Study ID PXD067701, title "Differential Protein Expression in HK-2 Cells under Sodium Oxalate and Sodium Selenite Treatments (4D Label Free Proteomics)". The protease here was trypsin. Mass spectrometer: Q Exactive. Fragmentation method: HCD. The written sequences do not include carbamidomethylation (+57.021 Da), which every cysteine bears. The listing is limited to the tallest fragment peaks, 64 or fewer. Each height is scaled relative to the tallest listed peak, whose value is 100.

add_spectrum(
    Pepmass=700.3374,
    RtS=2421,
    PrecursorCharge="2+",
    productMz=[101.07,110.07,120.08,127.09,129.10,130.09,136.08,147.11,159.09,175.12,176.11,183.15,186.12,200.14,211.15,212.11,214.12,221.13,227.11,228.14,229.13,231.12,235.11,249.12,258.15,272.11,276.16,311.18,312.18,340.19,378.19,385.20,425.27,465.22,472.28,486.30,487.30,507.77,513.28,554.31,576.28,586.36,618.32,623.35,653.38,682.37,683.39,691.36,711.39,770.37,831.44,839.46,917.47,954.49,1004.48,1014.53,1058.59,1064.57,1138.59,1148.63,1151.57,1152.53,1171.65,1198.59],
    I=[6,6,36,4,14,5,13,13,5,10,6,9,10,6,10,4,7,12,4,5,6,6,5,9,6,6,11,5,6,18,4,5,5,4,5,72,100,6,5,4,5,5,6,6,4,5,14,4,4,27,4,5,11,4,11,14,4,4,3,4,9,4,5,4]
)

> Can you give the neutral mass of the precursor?
The expression (m/z − 1.00728) × 2 evaluates to 1398.660 Da.

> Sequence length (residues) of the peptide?
11 amino acid residues.

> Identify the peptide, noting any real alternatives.
FTFSFPCHQTK
How sure: near certain

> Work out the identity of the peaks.
- y1+, 147.11
- y4+, 513.28
- y6+, 770.37
- y8+, 1004.48
- y9++, 576.28
- b2+, 249.12
- y1-H2O+, 129.10
- y1-NH3+, 130.09
- b2-H2O+, 231.12
- b3-H2O+, 378.19
- b4-H2O+, 465.22
- a2+, 221.13
- imm(Q), 101.07
- imm(H), 110.07
- imm(F), 120.08

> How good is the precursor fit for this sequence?
By calculation the m/z is 700.3268, which means an error of +15.1 ppm.

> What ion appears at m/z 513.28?
The peak at m/z 513.28 comes from y4+, that is, the last 4 residues (HQTK), charge 1+.

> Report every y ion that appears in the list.
y1, y4, y6, y8 and y9.